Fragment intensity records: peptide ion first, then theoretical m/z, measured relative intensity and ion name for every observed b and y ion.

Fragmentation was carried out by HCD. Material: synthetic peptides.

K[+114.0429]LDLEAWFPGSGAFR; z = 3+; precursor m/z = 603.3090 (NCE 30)
    mz: 175.119 | i: 1 | label: y1
    mz: 346.180 | i: 55 | label: y7 2+
    mz: 356.229 | i: 1 | label: b2
    mz: 419.714 | i: 8 | label: y8 2+
    mz: 450.246 | i: 3 | label: y4
    mz: 471.256 | i: 1 | label: b3
    mz: 485.753 | i: 3 | label: b7 2+
    mz: 537.278 | i: 6 | label: y5
    mz: 559.287 | i: 1 | label: b8 2+
    mz: 584.340 | i: 2 | label: b4
    mz: 594.299 | i: 19 | label: y6
    mz: 691.352 | i: 100 | label: y7
    mz: 713.383 | i: 6 | label: b5
    mz: 784.420 | i: 23 | label: b6
    mz: 838.421 | i: 8 | label: y8
    mz: 970.499 | i: 26 | label: b7
    mz: 1117.568 | i: 8 | label: b8

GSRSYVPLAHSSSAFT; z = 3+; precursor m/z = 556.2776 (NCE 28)
    mz: 120.066 | i: 80 | label: y1
    mz: 267.134 | i: 18 | label: y2
    mz: 325.666 | i: 2 | label: b6 2+
    mz: 374.193 | i: 12 | label: b7 2+
    mz: 430.735 | i: 2 | label: b8 2+
    mz: 466.253 | i: 6 | label: b9 2+
    mz: 534.783 | i: 25 | label: b10 2+
    mz: 551.257 | i: 6 | label: b5
    mz: 578.299 | i: 20 | label: b11 2+
    mz: 621.815 | i: 17 | label: b12 2+
    mz: 650.326 | i: 32 | label: b6
    mz: 665.331 | i: 37 | label: b13 2+
    mz: 700.849 | i: 100 | label: b14 2+
    mz: 774.384 | i: 57 | label: b15 2+
    mz: 860.462 | i: 8 | label: b8
    mz: 931.500 | i: 22 | label: b9
    mz: 1017.500 | i: 2 | label: y10
    mz: 1068.558 | i: 2 | label: b10

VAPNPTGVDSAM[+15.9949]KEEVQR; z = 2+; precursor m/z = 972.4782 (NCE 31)
    mz: 171.113 | i: 5 | label: b2
    mz: 175.119 | i: 12 | label: y1
    mz: 268.166 | i: 1 | label: b3
    mz: 303.178 | i: 4 | label: y2
    mz: 382.208 | i: 3 | label: b4
    mz: 402.246 | i: 6 | label: y3
    mz: 531.289 | i: 8 | label: y4
    mz: 547.269 | i: 1 | label: y9 2+
    mz: 604.782 | i: 2 | label: y10 2+
    mz: 637.330 | i: 2 | label: b7
    mz: 660.331 | i: 9 | label: y5
    mz: 682.827 | i: 6 | label: y12 2+
    mz: 733.351 | i: 6 | label: y13 2+
    mz: 736.399 | i: 3 | label: b8
    mz: 781.878 | i: 94 | label: y14 2+
    mz: 788.426 | i: 5 | label: y6
    mz: 821.393 | i: 2 | label: b16 2+
    mz: 838.899 | i: 12 | label: y15 2+
    mz: 887.425 | i: 100 | label: y16 2+
    mz: 922.944 | i: 14 | label: y17 2+
    mz: 935.461 | i: 4 | label: y7
    mz: 1006.499 | i: 5 | label: y8
    mz: 1093.531 | i: 15 | label: y9
    mz: 1208.558 | i: 21 | label: y10
    mz: 1307.626 | i: 5 | label: y11
    mz: 1364.647 | i: 13 | label: y12
    mz: 1465.695 | i: 7 | label: y13
    mz: 1562.748 | i: 20 | label: y14
    mz: 1676.791 | i: 3 | label: y15
    mz: 1773.844 | i: 2 | label: y16

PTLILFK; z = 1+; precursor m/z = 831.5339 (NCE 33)
    mz: 147.113 | i: 9 | label: y1
    mz: 199.108 | i: 19 | label: b2
    mz: 294.181 | i: 70 | label: y2
    mz: 312.192 | i: 89 | label: b3
    mz: 407.265 | i: 54 | label: y3
    mz: 425.276 | i: 100 | label: b4
    mz: 520.349 | i: 32 | label: y4
    mz: 538.360 | i: 39 | label: b5
    mz: 633.433 | i: 8 | label: y5
    mz: 685.428 | i: 11 | label: b6
    mz: 734.481 | i: 5 | label: y6